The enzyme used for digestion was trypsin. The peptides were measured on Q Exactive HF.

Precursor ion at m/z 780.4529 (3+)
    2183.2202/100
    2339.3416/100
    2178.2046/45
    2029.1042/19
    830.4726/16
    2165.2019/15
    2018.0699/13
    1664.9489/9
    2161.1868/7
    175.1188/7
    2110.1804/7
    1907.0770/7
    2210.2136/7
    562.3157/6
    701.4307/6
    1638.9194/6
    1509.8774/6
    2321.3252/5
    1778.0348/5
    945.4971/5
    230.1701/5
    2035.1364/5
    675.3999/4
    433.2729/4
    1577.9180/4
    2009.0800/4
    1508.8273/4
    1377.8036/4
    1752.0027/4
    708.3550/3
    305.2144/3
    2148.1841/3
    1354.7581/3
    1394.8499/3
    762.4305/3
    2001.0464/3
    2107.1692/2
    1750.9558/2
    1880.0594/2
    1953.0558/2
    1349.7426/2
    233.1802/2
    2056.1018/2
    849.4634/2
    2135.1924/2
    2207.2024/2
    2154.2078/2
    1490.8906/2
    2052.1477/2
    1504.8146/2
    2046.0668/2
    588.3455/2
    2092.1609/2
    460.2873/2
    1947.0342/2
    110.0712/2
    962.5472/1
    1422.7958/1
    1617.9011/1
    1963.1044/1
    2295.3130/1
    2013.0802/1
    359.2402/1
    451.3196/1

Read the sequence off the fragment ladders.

From precursor m/z 780.4529 and charge 3+, the neutral mass comes to 2338.337 Da.

y ions: C-terminus first, starting mass water plus a proton (19.018):
y1 175.1188: +156.1010 = R
y3 359.2402: +184.1214 = tentatively A + L/I, order unknown
y4 460.2873: +101.0471 = T
y5 588.3455: +128.0582 = Q
y6 701.4307: +113.0852 = L/I
y7 830.4726: +129.0419 = E
y8 945.4971: +115.0245 = D
y9 1377.8036: +432.3065 = K(+304.21)
y10 1490.8906: +113.0870 = L/I
y11 1577.9180: +87.0274 = S
y12 1664.9489: +87.0309 = S
y13 1778.0348: +113.0859 = L/I
y14 1907.0770: +129.0422 = E
Subtracting the last y ion from MH+: 432.27 = Q with the terminal +304.21

b series, reading in from the N-terminus, initial value a proton (1.007):
b1 433.2729: +432.2656 = Q with the terminal +304.21
b2 562.3157: +129.0428 = E
b3 675.3999: +113.0842 = L/I
b4 762.4305: +87.0306 = S
b5 849.4634: +87.0329 = S
b6 962.5472: +113.0838 = L/I
b7 1394.8499: +432.3027 = K(+304.21)
b8 1509.8774: +115.0275 = D
b9 1638.9194: +129.0420 = E
b10 1752.0027: +113.0833 = L/I
b11 1880.0594: +128.0567 = Q
b13 2052.1477: +172.0883 = tentatively A + T, order unknown
MH+ minus water minus the last b ion: 269.19 = tentatively L/I + R, order unknown

Across the two ladders, b 2052.1477 to the complement of y 359.2402: 71.04 = A
Across the two ladders, b 2052.1477 to the complement of y 175.1188: 113.08 = L/I

The matching peptide is (tmtpro)-QEISSLK(tmtpro)DELQTALR; 2338.335 Da is its calculated mass. Note that the steps do not separate L from I.

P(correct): 0.99
Fragment matches: [(175.1188, "y1"), (305.2144, "whole tag"), (359.2402, "y3"), (433.2729, "b1"), (460.2873, "y4"), (562.3157, "b2"), (588.3455, "y5"), (675.3999, "b3"), (701.4307, "y6"), (762.4305, "b4"), (830.4726, "y7"), (849.4634, "b5"), (945.4971, "y8"), (962.5472, "b6"), (1377.8036, "y9"), (1394.8499, "b7"), (1490.8906, "y10"), (1509.8774, "b8"), (1577.9180, "y11"), (1638.9194, "b9"), (1664.9489, "y12"), (1752.0027, "b10"), (1778.0348, "y13"), (1880.0594, "b11"), (1907.0770, "y14"), (1963.1044, "b12-H2O"), (2035.1364, "b13-NH3"), (2052.1477, "b13"), (2339.3416, "prec")]